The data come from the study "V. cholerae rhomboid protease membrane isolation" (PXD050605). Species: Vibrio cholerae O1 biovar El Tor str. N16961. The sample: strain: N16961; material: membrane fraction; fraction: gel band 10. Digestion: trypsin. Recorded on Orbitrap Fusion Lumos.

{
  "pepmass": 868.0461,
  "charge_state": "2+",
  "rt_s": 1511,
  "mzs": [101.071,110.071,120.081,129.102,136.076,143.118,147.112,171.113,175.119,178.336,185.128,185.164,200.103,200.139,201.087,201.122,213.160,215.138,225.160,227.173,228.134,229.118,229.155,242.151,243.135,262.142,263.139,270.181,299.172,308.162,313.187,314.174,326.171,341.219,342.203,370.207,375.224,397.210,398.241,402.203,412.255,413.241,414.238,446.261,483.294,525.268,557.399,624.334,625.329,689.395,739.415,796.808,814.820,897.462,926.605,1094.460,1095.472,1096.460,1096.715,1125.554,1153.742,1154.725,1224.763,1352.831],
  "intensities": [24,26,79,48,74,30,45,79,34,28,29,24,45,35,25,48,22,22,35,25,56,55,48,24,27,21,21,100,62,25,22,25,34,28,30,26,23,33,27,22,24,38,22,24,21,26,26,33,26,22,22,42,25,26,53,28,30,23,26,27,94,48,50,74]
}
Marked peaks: 147.11 (y1+); 557.40 (y5+); 926.61 (y9+); 1096.72 (y11+); 1153.74 (y12+); 1224.76 (y13+); 1352.83 (y15+); 171.11 (b2+); 270.18 (b3+); 129.10 (y1-H2O+); 143.12 (a2+); 200.10 (internal-GAA); 228.13 (internal-GGI); 242.15 (internal-IGA); 299.17 (internal-IGQ); 313.19 (internal-QAL); 341.22 (internal-AVIG); 370.21 (internal-IGQA); 101.07 (imm(Q))
Likeliest peptide: VAVIGAAGGIGQALALLLK
Probability correct: 99%
Formula: C80H143N21O21 | Calculated mass: 1734.0767 Da | Mass error: +0.5 ppm | Intensity explained: 39% | Cleavages seen: 9 of 18 | Protein match: Malate dehydrogenase (mdh, Q9KUT3) | Position in protein: 3-21 | Taxon: Vibrio cholerae